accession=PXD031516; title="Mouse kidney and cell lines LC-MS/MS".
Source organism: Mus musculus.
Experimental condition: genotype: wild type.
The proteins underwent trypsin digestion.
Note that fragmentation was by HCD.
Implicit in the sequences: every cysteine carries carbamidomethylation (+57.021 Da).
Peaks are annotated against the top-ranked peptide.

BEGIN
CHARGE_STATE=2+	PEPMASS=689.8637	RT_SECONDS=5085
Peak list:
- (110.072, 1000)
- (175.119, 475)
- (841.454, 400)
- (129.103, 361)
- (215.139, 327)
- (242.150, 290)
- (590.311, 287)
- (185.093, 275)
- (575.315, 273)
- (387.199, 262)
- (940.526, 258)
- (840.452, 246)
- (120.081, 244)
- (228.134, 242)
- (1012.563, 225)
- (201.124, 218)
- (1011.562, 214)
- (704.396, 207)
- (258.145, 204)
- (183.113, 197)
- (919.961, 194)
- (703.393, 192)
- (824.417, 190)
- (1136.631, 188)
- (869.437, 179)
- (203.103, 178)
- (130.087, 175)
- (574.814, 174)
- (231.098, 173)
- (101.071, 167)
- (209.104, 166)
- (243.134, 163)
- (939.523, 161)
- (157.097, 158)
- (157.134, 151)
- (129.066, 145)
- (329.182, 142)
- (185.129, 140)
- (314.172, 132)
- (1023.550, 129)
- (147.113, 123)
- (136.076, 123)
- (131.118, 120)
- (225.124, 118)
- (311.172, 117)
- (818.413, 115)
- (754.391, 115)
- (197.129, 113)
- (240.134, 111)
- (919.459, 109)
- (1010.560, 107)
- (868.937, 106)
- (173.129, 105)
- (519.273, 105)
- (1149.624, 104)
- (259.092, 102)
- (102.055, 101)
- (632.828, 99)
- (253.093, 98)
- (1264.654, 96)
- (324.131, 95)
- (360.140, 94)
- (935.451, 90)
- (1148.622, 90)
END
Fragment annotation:
y1-H2O: 129.103
a2: 215.139
y5: 590.311
immonium F: 120.081
y2-NH3: 258.145
y7: 824.417
y1-NH3: 130.087
immonium Q: 101.071
b2: 243.134
b3: 314.172
y1: 147.113
b2-H2O: 225.124
a1: 102.055
y8-NH3: 935.451
Top hit: ELALQSFDTVQK
Posterior probability: 0.90
Other candidates: none
PTMs: none
Theoretical neutral mass: 1377.7140 Da
Matched intensity: 22%
Bond coverage: 5 of 11
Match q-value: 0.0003
Protein match: ATP-dependent DNA helicase DDX31 (Ddx31, Q6NZQ2)
Position in protein: 189-200
Protein's organism: Mus musculus
Stretches of unproven order: E1-L2, L4-Q5, S6-F7, D8-Q11
Probable second peptide in the scan: AGVTTEEIDHAVHLACIAR, charge 3, m/z 688.35; its peaks: b2 129.066, y1 175.119, b3 228.134, b4 329.182, y4 519.273, y6 703.393, y7 840.452, y8 939.523, y9 1010.560